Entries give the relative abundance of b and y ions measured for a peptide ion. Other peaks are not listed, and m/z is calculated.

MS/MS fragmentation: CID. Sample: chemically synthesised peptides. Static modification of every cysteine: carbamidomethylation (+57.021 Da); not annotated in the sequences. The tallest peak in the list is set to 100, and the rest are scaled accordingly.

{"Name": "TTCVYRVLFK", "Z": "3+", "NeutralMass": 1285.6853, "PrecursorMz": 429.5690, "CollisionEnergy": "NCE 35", "masses": [147.113,203.103,204.136,294.181,331.721,391.187,407.265,413.253,440.721,462.787,497.263,506.334,542.802,570.797,593.326,625.265,662.435,825.498,880.435,924.567,993.519], "heights": [1,12,1,1,1,1,1,6,1,7,1,1,100,2,18,1,1,1,1,1,1], "annotation": ["y1+","b2+","y3++","y2+","y5++","b6++","y3+","y6++","b7++","y7++","b8++","y4+","y8++","b9++","y9++","b5+","y5+","y6+","b7+","y7+","b8+"]}

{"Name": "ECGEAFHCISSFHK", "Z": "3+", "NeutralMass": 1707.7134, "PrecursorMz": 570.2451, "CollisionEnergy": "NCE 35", "masses": [216.124,259.640,290.081,303.156,347.102,359.698,431.240,439.713,476.145,496.173,508.243,518.272,547.182,581.777,605.304,617.295,681.817,694.250,710.327,718.388,781.811,790.343,878.419,1191.456], "heights": [4,3,4,1,1,2,3,10,1,1,26,10,7,24,19,100,8,1,95,3,9,6,2,1], "annotation": ["y3++","y4++","b2+","y5++","b3+","y6++","y3+","y7++","b4+","b8++","y8++","y4+","b5+","y9++","y5+","y10++","y11++","b6+","y12++","y6+","b13++","y13++","y7+","b10+"]}

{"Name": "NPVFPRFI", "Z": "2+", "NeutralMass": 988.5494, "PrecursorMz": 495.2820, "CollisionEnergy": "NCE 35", "masses": [212.103,266.666,279.170,311.171,340.200,356.200,389.734,435.271,438.261,458.240,532.324,555.293,679.393,711.394,778.461,858.462,875.514], "heights": [14,2,1,34,4,1,6,2,50,20,100,1,83,1,16,1,1], "annotation": ["b2+","y4++","y2+","b3+","y5++","b6++","y6++","y3+","y7++","b4+","y4+","b5+","y5+","b6+","y6+","b7+","y7+"]}

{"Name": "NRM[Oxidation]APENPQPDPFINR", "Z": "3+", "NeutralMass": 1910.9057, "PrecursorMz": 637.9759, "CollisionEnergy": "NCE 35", "masses": [245.116,271.151,275.161,289.162,323.687,358.163,381.201,402.246,415.185,418.187,429.727,463.711,489.224,527.740,542.283,549.314,576.267,586.277,599.304,646.367,663.826,682.307,712.352,715.319,747.870,761.394,812.383,821.388,829.362,858.447,869.404,899.439,926.415,986.505,1054.474,1083.558,1197.601,1266.553], "heights": [1,1,1,1,3,1,1,1,3,1,26,10,8,100,52,1,3,2,5,13,1,3,12,5,2,2,8,1,38,81,1,1,1,1,10,2,1,1], "annotation": ["b4++","b2+","y4++","y2+","y5++","b6++","y6++","y3+","b7++","b3+","y7++","b8++","b4+","b9++","y9++","y4+","b10++","b5+","y10++","y5+","y11++","b12++","y12++","b6+","y13++","y6+","b14++","y14++","b7+","y7+","b15++","y15++","b8+","y8+","b9+","y9+","y10+","b11+"]}